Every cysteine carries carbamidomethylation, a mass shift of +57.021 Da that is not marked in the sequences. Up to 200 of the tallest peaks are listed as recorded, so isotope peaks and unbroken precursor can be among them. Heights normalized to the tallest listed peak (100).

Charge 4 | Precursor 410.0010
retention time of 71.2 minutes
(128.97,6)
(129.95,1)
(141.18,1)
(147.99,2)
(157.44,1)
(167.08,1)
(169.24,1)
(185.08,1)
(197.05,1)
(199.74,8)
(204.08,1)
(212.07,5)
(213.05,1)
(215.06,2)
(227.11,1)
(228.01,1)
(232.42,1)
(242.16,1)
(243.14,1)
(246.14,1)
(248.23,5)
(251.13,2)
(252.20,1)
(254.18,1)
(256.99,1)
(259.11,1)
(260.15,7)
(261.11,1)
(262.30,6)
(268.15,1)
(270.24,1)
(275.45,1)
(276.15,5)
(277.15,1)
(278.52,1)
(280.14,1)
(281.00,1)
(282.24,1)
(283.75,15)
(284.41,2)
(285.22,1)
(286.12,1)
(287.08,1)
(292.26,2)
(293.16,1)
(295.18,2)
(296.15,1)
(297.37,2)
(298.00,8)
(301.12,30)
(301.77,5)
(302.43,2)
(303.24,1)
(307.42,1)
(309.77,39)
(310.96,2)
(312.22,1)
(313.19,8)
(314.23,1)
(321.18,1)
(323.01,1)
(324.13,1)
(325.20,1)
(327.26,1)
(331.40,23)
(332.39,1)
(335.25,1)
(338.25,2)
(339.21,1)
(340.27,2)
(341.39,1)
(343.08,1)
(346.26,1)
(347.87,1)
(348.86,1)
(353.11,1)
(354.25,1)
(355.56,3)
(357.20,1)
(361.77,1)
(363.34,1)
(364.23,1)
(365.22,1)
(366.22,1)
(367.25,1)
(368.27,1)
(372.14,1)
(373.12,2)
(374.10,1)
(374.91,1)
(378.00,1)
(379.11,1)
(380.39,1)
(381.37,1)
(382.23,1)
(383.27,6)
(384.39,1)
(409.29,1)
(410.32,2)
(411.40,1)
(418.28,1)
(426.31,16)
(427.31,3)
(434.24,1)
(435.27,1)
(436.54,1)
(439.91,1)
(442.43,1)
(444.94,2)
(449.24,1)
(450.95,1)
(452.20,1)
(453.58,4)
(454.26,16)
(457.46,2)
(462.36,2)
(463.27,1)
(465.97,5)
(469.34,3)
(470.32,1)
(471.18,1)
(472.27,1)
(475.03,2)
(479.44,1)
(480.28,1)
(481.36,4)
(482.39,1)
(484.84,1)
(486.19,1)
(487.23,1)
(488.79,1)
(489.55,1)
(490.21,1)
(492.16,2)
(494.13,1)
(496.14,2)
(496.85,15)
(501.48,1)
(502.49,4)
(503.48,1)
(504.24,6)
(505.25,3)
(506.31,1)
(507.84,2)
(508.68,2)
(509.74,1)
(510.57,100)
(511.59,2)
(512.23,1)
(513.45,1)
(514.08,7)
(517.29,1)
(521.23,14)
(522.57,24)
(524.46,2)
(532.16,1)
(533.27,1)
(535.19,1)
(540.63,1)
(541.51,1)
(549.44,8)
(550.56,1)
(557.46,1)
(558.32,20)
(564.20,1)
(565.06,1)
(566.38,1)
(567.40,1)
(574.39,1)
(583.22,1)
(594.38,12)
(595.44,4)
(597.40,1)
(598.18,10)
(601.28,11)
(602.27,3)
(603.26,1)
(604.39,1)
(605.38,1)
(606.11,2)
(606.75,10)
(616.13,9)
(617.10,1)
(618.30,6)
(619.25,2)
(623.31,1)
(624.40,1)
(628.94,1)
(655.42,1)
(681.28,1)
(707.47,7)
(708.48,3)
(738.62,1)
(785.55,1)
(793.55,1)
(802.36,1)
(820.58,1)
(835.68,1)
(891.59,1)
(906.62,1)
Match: AKLLPAIKAIPNMKE
Confidence: confident, 99%
Modifications: none
Mass error: +0.2 ppm
Bond coverage: 10 of 14
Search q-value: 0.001
Protein match: Large ribosomal subunit protein eL6 (rpl6, P79071)
Protein positions: 162-176
Residues the ladder does not order: A1-L3, K8-A9, K14-E15
Explained peaks:
- b10^2+, 510.57
- y5^2+, 309.77
- y9^2+, 522.57
- b4, 426.31
- b9^2+, 454.26
- y4, 521.23
- b6, 594.38
- y5-NH3, 601.28
- y11^2+ or b12-H2O^2+, 606.75
- b12^2+, 616.13
- b6^2+, 298.00
- b3, 313.19
- b7, 707.47
- y5, 618.30
- b5^2+, 262.30
- y4-NH3, 504.24
- y8^2+, 465.97
- y2, 276.15
- b6 isotope, 595.44
- b7 isotope, 708.48
- y5-NH3 isotope, 602.27
- b4 isotope, 427.31
- b3-H2O, 295.18
- y5 isotope, 619.25

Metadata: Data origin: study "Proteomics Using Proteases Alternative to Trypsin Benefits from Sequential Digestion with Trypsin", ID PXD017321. This sample is of Schizosaccharomyces pombe OY26 origin. Experimental condition: strain: oy26; material: whole cell lysate; extract: in-gel digest with GluC. Peptides were generated by digestion with Glu-C. Recorded with CID fragmentation (instrument: LTQ Orbitrap Elite). MS2 resolution: low (0.5 m/z tolerance).